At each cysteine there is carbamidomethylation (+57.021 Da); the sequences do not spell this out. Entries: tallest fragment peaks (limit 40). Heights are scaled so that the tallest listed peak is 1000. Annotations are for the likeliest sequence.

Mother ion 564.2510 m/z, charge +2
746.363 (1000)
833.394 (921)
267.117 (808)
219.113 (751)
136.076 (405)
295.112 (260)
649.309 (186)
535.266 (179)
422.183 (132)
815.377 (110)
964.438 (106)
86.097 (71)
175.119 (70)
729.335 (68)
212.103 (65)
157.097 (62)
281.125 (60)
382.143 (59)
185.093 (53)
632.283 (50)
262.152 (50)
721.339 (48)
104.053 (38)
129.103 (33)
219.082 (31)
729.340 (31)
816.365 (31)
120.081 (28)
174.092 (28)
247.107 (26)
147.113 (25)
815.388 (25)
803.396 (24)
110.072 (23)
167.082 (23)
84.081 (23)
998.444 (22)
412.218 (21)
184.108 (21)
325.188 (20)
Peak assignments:
- imm(L/I), 86.097
- imm(M), 104.053
- imm(Y), 136.076
- int SP-CO, 157.097
- int SP-H2O, 167.082
- y1, 175.119
- int PN-CO, 184.108
- int SP, 185.093
- int PN, 212.103
- int MS, 219.082
- y2, 262.152
- a2, 267.117
- b2, 295.112
- int PNL, 325.188
- b3, 382.143
- int SPNL, 412.218
- y3, 422.183
- y4, 535.266
- y5-NH3, 632.283
- y5, 649.309
- y6-NH3, 729.335
- y6, 746.363
- y7-H2O, 815.388
- y7-NH3, 816.365
- y7, 833.394
- y8, 964.438
Shortlist:
1. YMSPNLCSR (99%)
Molecular formula: C46H74N14O15S2
Matched intensity: 79%
Backbone bonds with an ion: 8 of 8
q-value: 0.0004
Protein's organism: Sordaria macrospora

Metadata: The sample was obtained from Sordaria macrospora. Mycelium ground in liquid nitrogen, lysed, SDS-denatured; biotinylated proteins enriched on Strep-Tactin Sepharose, short SDS-PAGE, in-gel trypsin digest, C18 StageTips; nanoLC C18 50 cm, Q Exactive HF, HCD, label-free quantification (MaxQuant). The sample: material: mycelium; medium: Sordaria Westergaard's medium with 50 nM biotin and 40 mg/L arginine; time: 4 days growth; treatment: biotin boost 10 µM, 30 min; extract: biotin affinity purification (Strep-Tactin). Enzymatic digestion was performed using trypsin. Instrument = Q Exactive HF. Fragment m/z values are singly charged equivalents where a charge could be assigned, and as recorded otherwise.